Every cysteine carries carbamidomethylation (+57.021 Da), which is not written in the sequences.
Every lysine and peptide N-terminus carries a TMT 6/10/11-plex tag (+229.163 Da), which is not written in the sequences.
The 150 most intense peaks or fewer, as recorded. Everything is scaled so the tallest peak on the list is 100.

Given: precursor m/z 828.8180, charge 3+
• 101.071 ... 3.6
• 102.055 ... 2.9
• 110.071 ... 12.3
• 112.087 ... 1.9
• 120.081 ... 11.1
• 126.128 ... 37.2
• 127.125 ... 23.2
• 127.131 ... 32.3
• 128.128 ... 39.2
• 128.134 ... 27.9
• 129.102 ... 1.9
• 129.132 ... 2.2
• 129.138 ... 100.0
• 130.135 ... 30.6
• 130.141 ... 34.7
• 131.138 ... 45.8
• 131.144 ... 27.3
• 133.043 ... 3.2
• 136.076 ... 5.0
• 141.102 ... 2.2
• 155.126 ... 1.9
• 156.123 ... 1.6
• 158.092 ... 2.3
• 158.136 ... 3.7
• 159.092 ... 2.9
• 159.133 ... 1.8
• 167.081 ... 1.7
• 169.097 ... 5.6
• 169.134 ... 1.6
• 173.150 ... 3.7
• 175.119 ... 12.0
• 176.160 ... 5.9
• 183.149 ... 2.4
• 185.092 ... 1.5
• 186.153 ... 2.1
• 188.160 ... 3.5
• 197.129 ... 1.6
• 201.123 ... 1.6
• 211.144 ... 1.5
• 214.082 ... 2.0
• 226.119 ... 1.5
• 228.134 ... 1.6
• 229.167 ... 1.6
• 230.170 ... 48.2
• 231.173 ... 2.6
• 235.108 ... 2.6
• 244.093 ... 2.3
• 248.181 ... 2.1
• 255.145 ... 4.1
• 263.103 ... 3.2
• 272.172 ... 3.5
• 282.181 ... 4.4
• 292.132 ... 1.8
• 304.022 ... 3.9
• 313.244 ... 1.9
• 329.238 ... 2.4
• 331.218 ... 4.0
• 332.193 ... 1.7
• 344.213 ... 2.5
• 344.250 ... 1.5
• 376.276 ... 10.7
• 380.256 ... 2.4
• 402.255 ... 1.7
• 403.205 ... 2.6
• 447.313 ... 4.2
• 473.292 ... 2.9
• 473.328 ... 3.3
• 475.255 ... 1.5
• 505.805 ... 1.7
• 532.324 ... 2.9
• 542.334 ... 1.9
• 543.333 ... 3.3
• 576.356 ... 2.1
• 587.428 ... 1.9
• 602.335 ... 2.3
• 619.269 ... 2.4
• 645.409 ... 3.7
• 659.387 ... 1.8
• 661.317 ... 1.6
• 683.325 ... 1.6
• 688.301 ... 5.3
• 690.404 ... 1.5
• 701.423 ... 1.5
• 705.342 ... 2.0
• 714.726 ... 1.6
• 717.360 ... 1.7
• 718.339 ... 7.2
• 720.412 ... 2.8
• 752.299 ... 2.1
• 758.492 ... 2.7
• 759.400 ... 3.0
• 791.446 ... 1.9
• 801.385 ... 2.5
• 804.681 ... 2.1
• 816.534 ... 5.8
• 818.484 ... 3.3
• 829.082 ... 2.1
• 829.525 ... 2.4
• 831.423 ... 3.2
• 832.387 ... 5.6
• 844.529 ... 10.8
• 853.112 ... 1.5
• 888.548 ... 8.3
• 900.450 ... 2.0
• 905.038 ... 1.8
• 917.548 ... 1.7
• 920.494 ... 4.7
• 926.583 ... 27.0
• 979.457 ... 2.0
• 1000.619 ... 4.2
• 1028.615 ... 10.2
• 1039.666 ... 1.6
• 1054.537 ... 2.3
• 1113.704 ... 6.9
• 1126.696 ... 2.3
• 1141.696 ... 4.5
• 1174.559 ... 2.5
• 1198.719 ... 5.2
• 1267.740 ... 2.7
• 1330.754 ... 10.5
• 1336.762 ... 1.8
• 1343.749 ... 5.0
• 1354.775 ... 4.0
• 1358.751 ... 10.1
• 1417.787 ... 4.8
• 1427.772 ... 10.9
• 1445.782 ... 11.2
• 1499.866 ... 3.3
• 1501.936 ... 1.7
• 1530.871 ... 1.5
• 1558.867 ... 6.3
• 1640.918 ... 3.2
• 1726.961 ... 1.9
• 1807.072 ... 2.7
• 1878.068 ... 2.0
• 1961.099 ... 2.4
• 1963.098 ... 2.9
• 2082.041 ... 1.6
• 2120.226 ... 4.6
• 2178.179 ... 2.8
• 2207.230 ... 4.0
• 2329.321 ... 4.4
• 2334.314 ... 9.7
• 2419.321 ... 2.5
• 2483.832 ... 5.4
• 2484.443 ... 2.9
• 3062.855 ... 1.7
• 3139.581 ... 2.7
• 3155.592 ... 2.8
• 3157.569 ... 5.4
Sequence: KQEPSLGCSIPAILFLPR (prob. 99%)
Mods: only the fixed ones | Monoisotopic mass: 2483.4340 Da | Precursor mass error: -0.7 ppm | Cleavages seen: 13 of 17 | Source protein: C-C motif chemokine 21 (CCL21, O00585) | Species: Homo sapiens | Precursor neutral mass: 2483.432 Da
What each peak is: 101.071 [imm(Q)] | 102.055 [imm(E)] | 112.087 [imm(R-NH3)] | 120.081 [imm(F)] | 126.128 [reporter] | 127.125 [reporter] | 127.131 [reporter] | 128.128 [reporter] | 128.134 [reporter] | 129.132 [reporter] | 129.138 [reporter] | 130.135 [reporter] | 130.141 [reporter] | 131.138 [reporter] | 131.144 [reporter] | 133.043 [imm(C(cam))] | 158.092 [y1-NH3] | 175.119 [y1] | 230.170 [whole tag] | 231.173 [whole tag isotope] | 255.145 [y2-NH3] | 272.172 [y2] | 282.181 [int. IPA] | 505.805 [b5-H2O²⁺] | 532.324 [y4] | 542.334 [int. PAILF] | 587.428 [b1] | 645.409 [y5] | 720.412 [y13-NH3²⁺] | 758.492 [y6] | 816.534 [a3] | 844.529 [b3] | 926.583 [y8] | 1000.619 [a5] | 1028.615 [b5] | 1039.666 [y9] | 1113.704 [a6] | 1126.696 [y10] | 1141.696 [b6] | 1198.719 [b7] | 1330.754 [a8] | 1343.749 [y12] | 1358.751 [b8] | 1417.787 [a9] | 1427.772 [b9-H2O] | 1445.782 [b9] | 1530.871 [a10] | 1558.867 [b10] | 1640.918 [y15] | 1726.961 [b12] | 2484.443 [p]

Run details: Sample origin: Homo sapiens. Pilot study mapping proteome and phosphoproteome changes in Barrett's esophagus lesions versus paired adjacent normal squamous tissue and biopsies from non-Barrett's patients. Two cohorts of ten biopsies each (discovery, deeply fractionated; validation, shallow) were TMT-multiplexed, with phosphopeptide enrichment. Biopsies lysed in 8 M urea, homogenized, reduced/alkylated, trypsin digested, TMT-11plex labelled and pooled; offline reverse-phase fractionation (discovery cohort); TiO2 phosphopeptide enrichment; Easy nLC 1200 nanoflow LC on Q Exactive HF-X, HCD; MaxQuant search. Sample details: material: esophageal biopsy; multiplexed: Barrett's esophagus, paired adjacent normal and non-Barrett's control biopsies. Digestion of the proteins employed trypsin. Data acquired on Q Exactive HF-X. Fragment m/z values are singly charged equivalents where a charge could be assigned, and as recorded otherwise.